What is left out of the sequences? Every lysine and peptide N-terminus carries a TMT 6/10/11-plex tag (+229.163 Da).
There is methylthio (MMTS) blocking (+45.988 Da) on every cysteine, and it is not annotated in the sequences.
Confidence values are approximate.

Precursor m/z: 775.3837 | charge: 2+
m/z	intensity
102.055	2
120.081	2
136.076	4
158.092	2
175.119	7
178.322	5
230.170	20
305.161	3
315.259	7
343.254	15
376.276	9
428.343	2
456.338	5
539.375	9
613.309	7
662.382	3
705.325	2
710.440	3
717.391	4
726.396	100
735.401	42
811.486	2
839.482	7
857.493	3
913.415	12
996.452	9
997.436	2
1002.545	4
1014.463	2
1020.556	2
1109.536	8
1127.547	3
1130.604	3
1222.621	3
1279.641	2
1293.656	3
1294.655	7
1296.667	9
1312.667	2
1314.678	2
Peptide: LIT(+79.97)GNEYQFR
Confidence in the match: near certain, 99%
Alternative assignments: none found
Calculated mass: 1548.7540 Da
Cleavages seen: 5 of 9
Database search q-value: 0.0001
Protein: Titin (Ttn, A2ASS6)
Observed mass: 1548.753 Da
Order taken from the database: G4-E6, Y7-F9
Ions assigned: p-H3PO4^2+ = 726.396, intact tag = 230.170, b1 = 343.254, y7 = 913.415, y8-H3PO4 = 996.452, b3-H3PO4 = 539.375, y9-H3PO4 = 1109.536, b6-H3PO4 = 839.482, y4 = 613.309, y1 = 175.119, a1 = 315.259, b2 = 456.338, imm Y = 136.076, b7-H3PO4 = 1002.545, b8-H3PO4 = 1130.604, y2-NH3 = 305.161, b5-H3PO4 = 710.440, imm F = 120.081, y1-NH3 = 158.092, imm E = 102.055, a2 = 428.343

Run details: Source organism: Mus musculus. Experimental condition: strain: C57BL/6J; material: quadriceps muscle; extract: TiO2 phosphopeptide enrichment (acetyl-lysine flow-through); sex: male; mixed groups: young, aged, aged + Corylin, pooled reference. The peptides come from proteins digested with trypsin. Spectra were acquired on Orbitrap Fusion Lumos.